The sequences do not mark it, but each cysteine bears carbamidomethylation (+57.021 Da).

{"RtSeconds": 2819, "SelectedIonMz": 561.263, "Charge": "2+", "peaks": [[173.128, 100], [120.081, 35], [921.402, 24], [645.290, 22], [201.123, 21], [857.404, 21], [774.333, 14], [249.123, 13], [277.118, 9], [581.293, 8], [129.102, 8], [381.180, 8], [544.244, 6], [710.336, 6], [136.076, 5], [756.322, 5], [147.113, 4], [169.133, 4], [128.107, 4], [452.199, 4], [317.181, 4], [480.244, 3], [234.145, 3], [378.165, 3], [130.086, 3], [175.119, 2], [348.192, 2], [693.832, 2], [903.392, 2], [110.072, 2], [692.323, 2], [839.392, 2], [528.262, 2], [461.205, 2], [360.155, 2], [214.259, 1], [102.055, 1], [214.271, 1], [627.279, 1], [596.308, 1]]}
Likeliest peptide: SIFETYM(ox)SK (confidence 99%)
Mods: oxidation on M7
Formula: C50H76N10O17S
Share of listed intensity explained: 94%
Cleavages seen: 7 of 8
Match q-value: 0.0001
Protein's organism: Mus musculus
Order taken from the database: S1-I2
Ion assignments: [(147.113, "y1"), (234.145, "y2"), (381.180, "y3"), (544.244, "y4"), (645.290, "y5"), (774.333, "y6"), (921.402, "y7"), (461.205, "y7++"), (201.123, "b2"), (348.192, "b3"), (129.102, "y1-H2O"), (130.086, "y1-NH3"), (317.181, "y3-CH4SO"), (480.244, "y4-CH4SO"), (581.293, "y5-CH4SO"), (627.279, "y5-H2O"), (710.336, "y6-CH4SO"), (756.322, "y6-H2O"), (857.404, "y7-CH4SO"), (903.392, "y7-H2O"), (452.199, "y7-H2O++"), (173.128, "a2"), (249.123, "int FE-CO"), (277.118, "int FE"), (360.155, "int FET-H2O"), (378.165, "int FET"), (102.055, "immonium E"), (120.081, "immonium F"), (136.076, "immonium Y")]

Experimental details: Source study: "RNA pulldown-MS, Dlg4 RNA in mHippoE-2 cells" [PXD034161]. In terms of species, the sample is from Mus musculus. Recorded for this sample: strain: mHippoE-2; material: hippocampal cell line lysate; extract: RNA pulldown, streptavidin-agarose, biotin elution. The peptides come from proteins digested with trypsin. Acquired on Q Exactive HF.